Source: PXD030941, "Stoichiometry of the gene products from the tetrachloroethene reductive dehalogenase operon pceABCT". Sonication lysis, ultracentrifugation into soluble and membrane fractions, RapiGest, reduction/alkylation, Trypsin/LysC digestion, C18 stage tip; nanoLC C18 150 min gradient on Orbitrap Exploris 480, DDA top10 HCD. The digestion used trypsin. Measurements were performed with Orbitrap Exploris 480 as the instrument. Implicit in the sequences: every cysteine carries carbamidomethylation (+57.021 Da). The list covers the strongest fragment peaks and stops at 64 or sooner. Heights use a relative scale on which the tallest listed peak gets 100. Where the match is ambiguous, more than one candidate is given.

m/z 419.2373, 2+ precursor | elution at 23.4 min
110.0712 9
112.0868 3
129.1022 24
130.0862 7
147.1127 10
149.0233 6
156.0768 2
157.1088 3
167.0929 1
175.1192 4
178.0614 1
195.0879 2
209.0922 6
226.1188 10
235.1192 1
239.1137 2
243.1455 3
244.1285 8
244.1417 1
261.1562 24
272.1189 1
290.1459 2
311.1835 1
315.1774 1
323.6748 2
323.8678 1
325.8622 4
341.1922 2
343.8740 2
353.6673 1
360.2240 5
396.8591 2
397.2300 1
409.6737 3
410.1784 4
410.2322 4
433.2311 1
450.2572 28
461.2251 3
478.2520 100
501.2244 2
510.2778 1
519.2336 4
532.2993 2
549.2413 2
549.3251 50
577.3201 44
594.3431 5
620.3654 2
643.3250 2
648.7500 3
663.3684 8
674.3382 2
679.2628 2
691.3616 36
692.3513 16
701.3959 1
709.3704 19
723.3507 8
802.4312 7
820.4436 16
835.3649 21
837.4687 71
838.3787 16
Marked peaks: 147.1127 y1 +K; 261.1562 y2 +N; 360.2240 y3 +V; 594.3431 y5 +PH; 244.1417 b2 +RS; 341.1922 b3 +P; 478.2520 b4 +H; 577.3201 b5 +V; 691.3616 b6 +N; 129.1022 y1-H2O; 130.0862 y1-NH3; 243.1455 y2-H2O; 244.1285 y2-NH3; 461.2251 b4-NH3; 674.3382 b6-NH3; 450.2572 a4; 549.3251 a5; 663.3684 a6; 410.2322 prec-H2O++; 837.4687 prec; 235.1192 int PH; 110.0712 imm(H); 112.0868 imm(R-NH3)
Top candidate: RSPHVNK (prob. 0.98)
Molecular formula: C35H60N14O10; Calculated mass: 836.4617 Da; Precursor error: -2.0 ppm; Intensity explained: 70%; Bonds covered: 5 of 6; Neutral mass: 836.460 Da; Termini: one end was not made by the enzyme